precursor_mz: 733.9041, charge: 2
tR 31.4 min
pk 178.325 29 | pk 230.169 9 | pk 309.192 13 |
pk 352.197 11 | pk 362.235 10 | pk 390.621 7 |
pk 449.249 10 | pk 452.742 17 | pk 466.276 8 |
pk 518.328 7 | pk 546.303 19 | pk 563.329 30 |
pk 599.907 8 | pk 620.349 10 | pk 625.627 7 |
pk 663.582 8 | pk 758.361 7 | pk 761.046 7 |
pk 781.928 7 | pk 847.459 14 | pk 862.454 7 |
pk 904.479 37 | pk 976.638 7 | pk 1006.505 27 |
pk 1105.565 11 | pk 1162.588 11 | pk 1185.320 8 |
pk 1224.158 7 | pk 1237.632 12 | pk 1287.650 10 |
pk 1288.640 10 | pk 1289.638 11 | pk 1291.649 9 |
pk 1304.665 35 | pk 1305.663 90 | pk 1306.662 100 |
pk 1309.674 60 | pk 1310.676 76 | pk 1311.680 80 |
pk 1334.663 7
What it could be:
- (+304.21)-GVGSGGQGPPPPR, probability 0.99
Mass error: -1.7 ppm
Matched intensity: 24%
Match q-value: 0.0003
Organism: Homo sapiens
Observed mass: 1465.794 Da
Peak labels:
y4+	466.276
y5+	563.329
y6+	620.349
y9+	862.454
y11+	1006.505
y12+	1105.565
b1+	362.235
b3+	518.328
b7+	847.459
b8+	904.479
y3-NH3+	352.197
y4-NH3+	449.249
y5-NH3+	546.303

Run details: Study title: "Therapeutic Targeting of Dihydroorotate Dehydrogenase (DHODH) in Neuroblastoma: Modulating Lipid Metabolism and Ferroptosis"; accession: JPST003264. Sample: Homo sapiens. The study tests whether the multi-kinase inhibitor Regorafenib acts through DHODH inhibition in neuroblastoma. Proteomes of SK-N-BE(2)C cells treated with Regorafenib or DMSO were compared with DHODH shRNA knockdown and LacZ control cells, three biological replicates each. All samples were multiplexed in one TMTpro 18-plex set and fractionated. Conditions of this sample: strain: SK-N-BE(2)C; material: cells; medium: DMEM with 10% fetal bovine serum; mixed conditions: Regorafenib vs DMSO vehicle, DHODH shRNA knockdown vs LacZ control; fraction: fraction 7. Protein digestion was performed with trypsin. Instrument: Orbitrap Fusion Lumos, HCD.